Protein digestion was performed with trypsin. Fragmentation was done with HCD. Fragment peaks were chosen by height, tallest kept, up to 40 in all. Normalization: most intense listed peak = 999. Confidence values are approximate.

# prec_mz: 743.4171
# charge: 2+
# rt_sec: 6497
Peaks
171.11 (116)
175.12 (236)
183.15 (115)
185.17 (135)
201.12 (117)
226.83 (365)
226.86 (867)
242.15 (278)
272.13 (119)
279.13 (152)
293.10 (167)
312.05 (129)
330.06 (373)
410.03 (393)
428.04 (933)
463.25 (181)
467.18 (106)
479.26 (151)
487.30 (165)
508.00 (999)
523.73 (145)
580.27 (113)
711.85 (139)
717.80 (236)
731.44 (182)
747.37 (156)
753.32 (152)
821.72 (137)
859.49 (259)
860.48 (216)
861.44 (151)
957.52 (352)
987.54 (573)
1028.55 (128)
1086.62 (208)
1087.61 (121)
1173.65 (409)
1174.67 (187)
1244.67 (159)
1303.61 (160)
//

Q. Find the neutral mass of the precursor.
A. (m/z − 1.00728) × 2 = 1484.820 Da.

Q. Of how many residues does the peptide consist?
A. Number of residues: 14.

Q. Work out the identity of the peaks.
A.
  987.54 y(8)
  1173.65 y(10)
  242.15 b(3)
  859.49 y(7)
  175.12 y(1)
  1086.62 y(9)
  487.30 y(4)
  1244.67 y(11)

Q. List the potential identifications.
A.
1. GALASVQQMIQLAR (near certain, 99%)

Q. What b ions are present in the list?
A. b3.

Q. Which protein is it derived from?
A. Bifunctional protein HldE (hldE, Q7AAQ7), residues 155 to 168.